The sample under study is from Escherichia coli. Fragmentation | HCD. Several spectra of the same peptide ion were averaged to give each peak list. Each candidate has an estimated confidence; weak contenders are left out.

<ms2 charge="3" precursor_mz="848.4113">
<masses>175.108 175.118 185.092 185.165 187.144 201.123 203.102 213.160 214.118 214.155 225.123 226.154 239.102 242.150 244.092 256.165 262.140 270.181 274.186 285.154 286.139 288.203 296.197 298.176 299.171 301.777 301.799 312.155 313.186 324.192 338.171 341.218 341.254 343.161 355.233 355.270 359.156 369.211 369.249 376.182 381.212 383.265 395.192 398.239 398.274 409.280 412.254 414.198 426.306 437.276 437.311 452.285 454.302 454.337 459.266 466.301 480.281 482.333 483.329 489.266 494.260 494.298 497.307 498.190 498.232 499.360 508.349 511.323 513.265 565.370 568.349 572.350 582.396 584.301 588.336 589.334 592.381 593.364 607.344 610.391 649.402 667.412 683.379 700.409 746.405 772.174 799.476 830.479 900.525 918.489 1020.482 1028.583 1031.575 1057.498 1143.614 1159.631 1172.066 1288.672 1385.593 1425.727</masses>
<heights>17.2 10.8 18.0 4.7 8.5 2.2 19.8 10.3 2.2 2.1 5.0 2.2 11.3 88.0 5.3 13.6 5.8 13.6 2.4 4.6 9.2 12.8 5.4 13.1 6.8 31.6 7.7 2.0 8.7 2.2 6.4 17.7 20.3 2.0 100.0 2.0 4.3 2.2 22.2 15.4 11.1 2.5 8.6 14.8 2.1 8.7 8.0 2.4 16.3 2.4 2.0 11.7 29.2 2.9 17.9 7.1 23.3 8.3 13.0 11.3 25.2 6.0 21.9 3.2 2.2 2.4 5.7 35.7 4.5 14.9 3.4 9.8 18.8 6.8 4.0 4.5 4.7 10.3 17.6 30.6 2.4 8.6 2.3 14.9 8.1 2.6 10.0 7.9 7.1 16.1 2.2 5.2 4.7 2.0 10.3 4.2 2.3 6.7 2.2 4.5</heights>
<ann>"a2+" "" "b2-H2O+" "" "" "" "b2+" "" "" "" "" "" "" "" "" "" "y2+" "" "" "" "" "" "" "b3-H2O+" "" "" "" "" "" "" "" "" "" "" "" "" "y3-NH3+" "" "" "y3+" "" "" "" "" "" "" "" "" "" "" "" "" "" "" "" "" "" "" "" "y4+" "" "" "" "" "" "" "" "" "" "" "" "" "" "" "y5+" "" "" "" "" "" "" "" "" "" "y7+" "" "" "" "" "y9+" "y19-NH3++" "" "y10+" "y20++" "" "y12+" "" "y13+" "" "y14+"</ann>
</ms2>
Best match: TTLNGGEQWMHEGAIATGTVINDK [firm, 99%]
Mods: none | Chemical formula: C108H171N31O38S | Theoretical neutral mass: 2542.2122 Da | Explained intensity: 14% | Bonds covered: 12 of 23 | From protein: Antigen 43 (flu, P39180) | Residues: 149-172 | Species: Escherichia coli